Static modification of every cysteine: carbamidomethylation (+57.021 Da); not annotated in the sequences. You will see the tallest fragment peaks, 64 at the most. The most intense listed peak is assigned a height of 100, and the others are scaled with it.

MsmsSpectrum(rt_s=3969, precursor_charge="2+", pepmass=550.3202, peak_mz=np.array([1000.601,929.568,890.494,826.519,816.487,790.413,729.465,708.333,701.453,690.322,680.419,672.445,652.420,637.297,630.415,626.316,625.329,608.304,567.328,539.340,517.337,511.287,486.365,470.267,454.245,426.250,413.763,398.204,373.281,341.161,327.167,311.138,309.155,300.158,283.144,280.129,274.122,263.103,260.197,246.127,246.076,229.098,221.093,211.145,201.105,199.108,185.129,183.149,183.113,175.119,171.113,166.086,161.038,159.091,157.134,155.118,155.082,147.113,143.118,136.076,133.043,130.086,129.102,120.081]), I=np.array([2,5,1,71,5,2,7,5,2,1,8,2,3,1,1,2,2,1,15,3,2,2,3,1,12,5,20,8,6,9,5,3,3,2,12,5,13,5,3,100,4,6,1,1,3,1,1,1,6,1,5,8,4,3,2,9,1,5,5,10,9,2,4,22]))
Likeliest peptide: CLPGWILLK
ID confidence: near certain, 99%
Calculated mass: 1098.6260 Da; Mass error: -0.1 ppm; Cleavages seen: 7 of 8; Measured neutral mass: 1098.626 Da
Ion assignments:
- 129.102: y1-H2O
- 130.086: y1-NH3
- 133.043: a1
- 147.113: y1
- 155.082: internal PG
- 159.091: imm(W)
- 183.149: internal LP-CO
- 211.145: internal LP
- 246.127: a2
- 260.197: y2
- 274.122: b2
- 341.161: internal PGW
- 373.281: y3
- 413.763: y7^2
- 454.245: internal LPGW
- 486.365: y4
- 567.328: internal PGWIL
- 672.445: y5
- 729.465: y6
- 826.519: y7

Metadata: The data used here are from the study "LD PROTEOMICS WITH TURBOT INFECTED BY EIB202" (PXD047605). The sample under study is from Scophthalmus maximus. Conditions of this sample: material: liver lipid droplets; time: 48 hours post-injection; treatment: PBS injection (control). The proteins were cleaved with trypsin. Acquired on Q Exactive HF with HCD.